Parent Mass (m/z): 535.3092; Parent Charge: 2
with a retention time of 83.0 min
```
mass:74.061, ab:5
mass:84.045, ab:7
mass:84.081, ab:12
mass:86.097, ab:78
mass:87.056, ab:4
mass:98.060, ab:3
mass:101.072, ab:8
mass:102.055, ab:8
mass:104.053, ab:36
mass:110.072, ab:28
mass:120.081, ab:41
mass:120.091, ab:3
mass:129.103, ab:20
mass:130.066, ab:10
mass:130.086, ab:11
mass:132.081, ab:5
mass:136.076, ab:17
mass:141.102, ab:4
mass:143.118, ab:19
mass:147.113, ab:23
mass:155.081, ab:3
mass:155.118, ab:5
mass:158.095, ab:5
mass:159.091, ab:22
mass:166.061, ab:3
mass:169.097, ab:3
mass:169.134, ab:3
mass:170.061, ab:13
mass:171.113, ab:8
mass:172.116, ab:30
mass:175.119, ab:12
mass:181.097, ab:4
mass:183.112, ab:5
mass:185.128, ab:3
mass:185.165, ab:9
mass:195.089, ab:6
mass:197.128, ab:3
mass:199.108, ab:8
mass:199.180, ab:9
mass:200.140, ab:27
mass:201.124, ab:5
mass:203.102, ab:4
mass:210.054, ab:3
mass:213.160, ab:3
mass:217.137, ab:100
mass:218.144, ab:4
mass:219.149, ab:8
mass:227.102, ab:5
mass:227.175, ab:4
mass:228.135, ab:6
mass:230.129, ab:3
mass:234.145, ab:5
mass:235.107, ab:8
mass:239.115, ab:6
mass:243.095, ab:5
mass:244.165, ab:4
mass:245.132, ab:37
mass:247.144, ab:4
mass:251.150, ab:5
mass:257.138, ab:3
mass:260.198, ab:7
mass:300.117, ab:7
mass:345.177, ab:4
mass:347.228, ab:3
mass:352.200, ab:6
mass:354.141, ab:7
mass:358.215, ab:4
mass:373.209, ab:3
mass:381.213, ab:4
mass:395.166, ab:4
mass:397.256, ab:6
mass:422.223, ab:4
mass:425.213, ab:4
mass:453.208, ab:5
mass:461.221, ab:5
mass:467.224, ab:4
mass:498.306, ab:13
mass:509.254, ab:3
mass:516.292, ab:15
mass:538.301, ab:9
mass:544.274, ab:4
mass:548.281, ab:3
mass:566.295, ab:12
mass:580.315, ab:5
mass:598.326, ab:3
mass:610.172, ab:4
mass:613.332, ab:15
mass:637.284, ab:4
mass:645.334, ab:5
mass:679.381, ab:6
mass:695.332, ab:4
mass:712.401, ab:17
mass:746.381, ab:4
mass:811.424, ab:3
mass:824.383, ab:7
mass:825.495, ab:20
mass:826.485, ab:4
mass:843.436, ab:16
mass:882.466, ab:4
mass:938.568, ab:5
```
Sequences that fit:
1. MLLVDTHLK [high, 99%]
Monoisotopic mass: 1068.6002 Da
Bonds covered: 8 of 8
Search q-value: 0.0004
Source protein: glutamate synthase (NADH) (CELE_W07E11.1, K8F7V7)
Organism: Caenorhabditis elegans
Neutral mass: 1068.604 Da
Ion assignments: T immonium = 74.061, K-NH3 immonium = 84.081, L/I immonium = 86.097, M immonium = 104.053, H immonium = 110.072, y1-H2O = 129.103, y1-NH3 = 130.086, y1 = 147.113, a2 = 217.137, b2 = 245.132, y2 = 260.198, internal-THL = 352.200, internal-DTH = 354.141, b3 = 358.215, y3 = 397.256, internal-VDTH = 453.208, internal-DTHL = 467.224, y4 = 498.306, y5 = 613.332, y6 = 712.401, y8 = 938.568

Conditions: Species listed for the study: Caenorhabditis elegans and Homo sapiens. Proteolytic enzyme: trypsin. Tandem mass spectra were obtained on Q Exactive HF by means of HCD fragmentation.